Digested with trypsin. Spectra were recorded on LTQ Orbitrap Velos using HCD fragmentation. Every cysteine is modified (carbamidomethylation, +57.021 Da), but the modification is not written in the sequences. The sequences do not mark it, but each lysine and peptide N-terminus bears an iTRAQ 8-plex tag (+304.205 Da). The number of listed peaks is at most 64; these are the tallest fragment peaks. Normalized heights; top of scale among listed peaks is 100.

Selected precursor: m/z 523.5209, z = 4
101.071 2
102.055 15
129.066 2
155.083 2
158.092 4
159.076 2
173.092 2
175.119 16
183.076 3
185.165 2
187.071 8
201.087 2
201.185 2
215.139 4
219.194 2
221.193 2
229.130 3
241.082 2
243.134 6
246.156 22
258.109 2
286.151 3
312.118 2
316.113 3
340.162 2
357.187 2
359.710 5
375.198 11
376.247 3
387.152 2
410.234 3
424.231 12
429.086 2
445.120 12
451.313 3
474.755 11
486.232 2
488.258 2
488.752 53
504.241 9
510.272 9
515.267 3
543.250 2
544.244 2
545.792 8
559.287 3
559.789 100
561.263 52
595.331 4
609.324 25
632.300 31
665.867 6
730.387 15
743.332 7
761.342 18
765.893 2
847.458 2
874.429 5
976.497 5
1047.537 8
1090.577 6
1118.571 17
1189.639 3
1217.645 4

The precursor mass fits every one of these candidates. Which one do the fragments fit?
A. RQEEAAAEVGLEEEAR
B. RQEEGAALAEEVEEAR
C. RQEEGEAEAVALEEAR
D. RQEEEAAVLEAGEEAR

D, sequence RQEEEAAVLEAGEEAR. Ion types: b and y; matched: 9 for A, 8 for B, 7 for C and 20 for D.

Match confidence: high, 99%
Marked peaks: 101.071: immonium Q, 102.055: immonium E, 129.066: internal AG, 158.092: y1-NH3, 159.076: internal GE-CO, 173.092: internal EA-CO, 175.119: y1, 183.076: internal EA-H2O, 187.071: internal GE, 201.087: internal EA, 215.139: internal LE-CO, 229.130: y2-NH3, 243.134: internal LE, 246.156: y2, 258.109: internal QE, 316.113: internal GEE, 357.187: y3-H2O, 359.710: b3++, 375.198: y3, 387.152: internal QEE, 424.231: b4++, 486.232: y4-H2O, 488.752: b5++, 504.241: y4, 515.267: b6-H2O++, 543.250: y5-H2O, 559.789: b7++, 561.263: y5, 609.324: b8++, 632.300: y6, 665.867: b9++, 730.387: b10++, 743.332: y7-H2O, 761.342: y7, 847.458: b4, 874.429: y8, 976.497: b5, 1047.537: b6, 1090.577: a7, 1118.571: b7, 1189.639: a8, 1217.645: b8